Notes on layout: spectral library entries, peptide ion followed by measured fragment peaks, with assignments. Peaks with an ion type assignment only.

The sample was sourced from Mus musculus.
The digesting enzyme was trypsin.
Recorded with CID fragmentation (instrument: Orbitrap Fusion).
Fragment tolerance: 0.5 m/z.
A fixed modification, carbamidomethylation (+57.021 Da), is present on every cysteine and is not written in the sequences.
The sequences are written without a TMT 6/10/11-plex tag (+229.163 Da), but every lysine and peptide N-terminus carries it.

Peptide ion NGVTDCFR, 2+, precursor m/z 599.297
- m/z 175.14: 30 y1
- m/z 305.19: 21 y2-NH3
- m/z 322.25: 16 y2
- m/z 344.31: 90 b1
- m/z 401.36: 52 b2
- m/z 465.37: 29 y3-NH3
- m/z 472.34: 25 a3
- m/z 482.28: 1000 y3
- m/z 500.35: 142 b3
- m/z 716.47: 878 b5
- m/z 717.28: 35 b5 isotope
- m/z 854.49: 84 y7
- m/z 876.47: 94 b6
- m/z 1023.57: 98 b7
- m/z 1024.54: 11 b7 isotope
Confidence in the match: firm, 99%